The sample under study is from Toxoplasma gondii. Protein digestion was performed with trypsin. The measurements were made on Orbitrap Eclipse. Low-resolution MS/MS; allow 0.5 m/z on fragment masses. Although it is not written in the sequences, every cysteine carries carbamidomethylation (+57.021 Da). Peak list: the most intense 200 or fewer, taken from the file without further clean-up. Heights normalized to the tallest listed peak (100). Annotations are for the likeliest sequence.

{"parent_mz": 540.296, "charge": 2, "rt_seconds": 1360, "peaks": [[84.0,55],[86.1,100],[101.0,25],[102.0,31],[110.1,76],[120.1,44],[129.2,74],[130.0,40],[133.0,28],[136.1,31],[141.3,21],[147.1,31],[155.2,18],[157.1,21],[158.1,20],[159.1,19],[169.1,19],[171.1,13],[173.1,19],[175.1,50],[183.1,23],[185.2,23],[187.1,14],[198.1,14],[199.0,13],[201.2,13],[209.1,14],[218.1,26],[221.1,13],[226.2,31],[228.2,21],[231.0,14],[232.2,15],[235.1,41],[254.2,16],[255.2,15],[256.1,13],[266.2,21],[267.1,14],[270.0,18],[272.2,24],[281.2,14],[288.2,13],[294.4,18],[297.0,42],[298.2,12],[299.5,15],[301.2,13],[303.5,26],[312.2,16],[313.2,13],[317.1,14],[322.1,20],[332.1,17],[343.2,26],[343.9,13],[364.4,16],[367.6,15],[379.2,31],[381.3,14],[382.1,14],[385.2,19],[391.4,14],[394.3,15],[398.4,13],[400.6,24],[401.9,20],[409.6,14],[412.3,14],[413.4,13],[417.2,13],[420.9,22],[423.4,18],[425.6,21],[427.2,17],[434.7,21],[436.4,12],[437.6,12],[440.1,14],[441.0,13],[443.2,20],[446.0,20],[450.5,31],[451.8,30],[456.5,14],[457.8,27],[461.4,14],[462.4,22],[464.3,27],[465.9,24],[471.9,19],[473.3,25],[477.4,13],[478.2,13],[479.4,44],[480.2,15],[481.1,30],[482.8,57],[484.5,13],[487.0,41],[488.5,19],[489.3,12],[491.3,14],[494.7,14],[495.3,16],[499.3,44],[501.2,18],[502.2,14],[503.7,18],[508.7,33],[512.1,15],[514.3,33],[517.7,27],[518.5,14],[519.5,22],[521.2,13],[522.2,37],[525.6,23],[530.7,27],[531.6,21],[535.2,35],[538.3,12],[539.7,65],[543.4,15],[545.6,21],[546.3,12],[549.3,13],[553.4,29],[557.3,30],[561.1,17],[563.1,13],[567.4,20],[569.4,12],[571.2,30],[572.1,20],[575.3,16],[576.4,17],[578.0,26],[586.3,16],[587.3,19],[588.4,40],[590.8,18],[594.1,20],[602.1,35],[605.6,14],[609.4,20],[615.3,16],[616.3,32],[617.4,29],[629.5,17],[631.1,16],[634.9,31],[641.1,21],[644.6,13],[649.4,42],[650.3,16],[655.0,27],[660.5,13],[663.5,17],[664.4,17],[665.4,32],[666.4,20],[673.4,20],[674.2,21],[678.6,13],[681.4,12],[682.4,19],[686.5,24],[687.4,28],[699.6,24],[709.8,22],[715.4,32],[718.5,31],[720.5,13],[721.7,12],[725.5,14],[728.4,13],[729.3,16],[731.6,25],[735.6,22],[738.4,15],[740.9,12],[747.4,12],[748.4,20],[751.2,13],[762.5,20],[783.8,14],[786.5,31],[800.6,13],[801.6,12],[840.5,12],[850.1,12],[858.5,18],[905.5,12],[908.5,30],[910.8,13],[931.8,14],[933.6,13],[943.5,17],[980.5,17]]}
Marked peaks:
120.1: imm. F
129.2: y1-H2O
147.1: y1
254.2: b2-H2O
272.2: b2
343.2: a3
464.3: y4
482.8: y9++
535.2: y5
616.3: b6
715.4: b7
786.5: b8
Likeliest peptide: DRVSSAVAFK
Confidence: high, 90%
Modifications: none | Explained intensity: 10% | Cleavages seen: 7 of 9 | Source protein: Uncharacterized protein (TGME49_286230, S8GGR3) | Protein positions: 748-757 | Organism: Toxoplasma gondii | Stretches of unproven order: V3-S5